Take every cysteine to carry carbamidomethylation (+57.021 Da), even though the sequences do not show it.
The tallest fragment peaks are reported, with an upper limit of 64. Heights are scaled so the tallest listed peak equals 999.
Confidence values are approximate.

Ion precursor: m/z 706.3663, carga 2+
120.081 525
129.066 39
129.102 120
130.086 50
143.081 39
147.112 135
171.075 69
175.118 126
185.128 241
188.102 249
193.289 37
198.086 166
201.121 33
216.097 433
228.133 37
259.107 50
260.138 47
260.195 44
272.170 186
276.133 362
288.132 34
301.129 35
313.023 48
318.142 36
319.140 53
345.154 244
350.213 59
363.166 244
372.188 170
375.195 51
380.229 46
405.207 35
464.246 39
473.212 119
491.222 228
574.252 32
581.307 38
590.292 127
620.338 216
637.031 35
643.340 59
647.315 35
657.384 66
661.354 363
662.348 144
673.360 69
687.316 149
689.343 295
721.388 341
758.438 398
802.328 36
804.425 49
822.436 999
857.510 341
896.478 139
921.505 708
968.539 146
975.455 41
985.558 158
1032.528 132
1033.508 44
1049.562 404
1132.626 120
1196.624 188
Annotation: 120.081: Imm-F, 129.102: y(1)-H2O, 130.086: y(1)-NH3, 147.112: y(1), 188.102: a(2), 198.086: b(2)-H2O, 201.121: internal VT, 216.097: b(2), 228.133: internal QV, 260.195: y(2), 276.133: internal FQ, 345.154: b(3)-H2O, 363.166: b(3), 473.212: b(4)-H2O, 491.222: b(4), 590.292: b(5), 620.338: y(6), 721.388: y(7), 758.438: y(8)-CH4SO, 804.425: y(8)-H2O, 822.436: y(8), 857.510: y(9)-CH4SO, 921.505: y(9), 985.558: y(10)-CH4SO, 1032.528: y(10)-NH3, 1049.562: y(10), 1132.626: y(11)-CH4SO, 1196.624: y(11)
Likeliest peptide: NTFQVTTGGM[+15.9949]VLK [99%]
PTMs: oxidation on M10 | Calculated monoisotopic mass: 1410.7177 Da | Error: +0.2 ppm | Matched intensity: 70% | Cleavages seen: 8 of 12 | Source protein: Complement C1q subcomponent subunit B (C1QB, P02746) | Species: Homo sapiens | Measured neutral mass: 1410.718 Da | Order taken from the database: N1-T2, G8-V11

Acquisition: The sample was obtained from Homo sapiens. Ion dissociation was performed by HCD.